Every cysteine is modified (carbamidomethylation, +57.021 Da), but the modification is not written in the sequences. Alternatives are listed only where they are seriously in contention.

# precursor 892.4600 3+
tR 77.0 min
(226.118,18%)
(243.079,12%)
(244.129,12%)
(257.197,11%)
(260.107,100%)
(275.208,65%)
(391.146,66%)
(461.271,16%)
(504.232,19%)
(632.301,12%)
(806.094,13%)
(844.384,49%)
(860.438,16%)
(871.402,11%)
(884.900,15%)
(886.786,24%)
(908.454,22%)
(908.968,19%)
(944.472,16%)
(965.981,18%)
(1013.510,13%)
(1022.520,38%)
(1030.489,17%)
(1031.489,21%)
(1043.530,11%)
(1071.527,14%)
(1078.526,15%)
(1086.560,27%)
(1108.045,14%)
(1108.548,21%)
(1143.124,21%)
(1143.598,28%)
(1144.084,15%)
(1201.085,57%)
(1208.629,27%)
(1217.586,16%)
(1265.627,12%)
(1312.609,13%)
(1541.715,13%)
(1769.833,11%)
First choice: MQMLKLDKENALDRAEQAEADKK 45%; alternatively MQMLKLDKENAIDRAEQAEADKK 45%
The I/L forms fit the peaks equally well.
Assigned peaks for the leading candidate:
mz,ion
243.08,b2-NH3
244.13,int DK
257.20,y2-H2O
260.11,b2
275.21,y2
391.15,b3
461.27,y4
504.23,b4
806.09,y21 3+
860.44,b7
886.79,precursor-NH3 3+
908.45,y16 2+
965.98,y17 2+
1013.51,y18-H2O 2+
1022.52,y18 2+
1043.53,b18 2+
1086.56,y19 2+
1108.05,b19 2+
1108.55,b19 2+ M+1
1143.12,y20 2+
1201.09,b21 2+
1208.63,y21 2+

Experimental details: The sample was sourced from Homo sapiens. Experimental condition: material: colon mucosa biopsy (sigmoid); clinical group: ulcerative colitis (non-inflamed tissue); method: nanoLC C18, Q Exactive Plus, positive DDA, label-free. Protease: trypsin. Fragmentation was carried out by HCD.